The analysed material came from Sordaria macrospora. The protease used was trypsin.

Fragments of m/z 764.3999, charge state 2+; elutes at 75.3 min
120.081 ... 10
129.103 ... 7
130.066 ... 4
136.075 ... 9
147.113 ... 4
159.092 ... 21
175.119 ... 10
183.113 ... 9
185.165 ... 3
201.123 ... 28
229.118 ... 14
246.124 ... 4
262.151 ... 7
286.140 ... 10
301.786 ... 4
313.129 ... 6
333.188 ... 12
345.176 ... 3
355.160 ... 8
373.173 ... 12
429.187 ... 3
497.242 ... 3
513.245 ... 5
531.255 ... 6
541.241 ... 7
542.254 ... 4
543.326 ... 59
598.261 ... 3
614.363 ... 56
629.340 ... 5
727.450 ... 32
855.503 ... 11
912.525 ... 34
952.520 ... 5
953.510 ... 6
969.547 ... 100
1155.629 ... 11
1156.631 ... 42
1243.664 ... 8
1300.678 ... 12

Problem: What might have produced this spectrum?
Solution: N[Deamidated]LGSWGGQIAPIASR - very high

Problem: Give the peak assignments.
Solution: y1 175.119, y2 262.151, y3 333.188, y5 543.326, y6 614.363, y7 727.450, y8 855.503, y9 912.525, y10 969.547, y11 1155.629, b2 229.118, b3 286.140, b4 373.173, y10-NH3 952.520, b4-H2O 355.160, b5-H2O 541.241, b6-H2O 598.261, a2 201.123, a4 345.176, WGGQ internal 429.187, immonium W 159.092

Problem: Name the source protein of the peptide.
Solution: BAR domain-containing protein (SMACR_12585, A0A8S9A0N5), residues 10 to 24.

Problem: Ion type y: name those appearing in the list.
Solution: y1, y2, y3, y5, y6, y7, y8, y9, y10 and y11.

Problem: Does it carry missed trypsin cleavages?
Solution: Zero missed sites.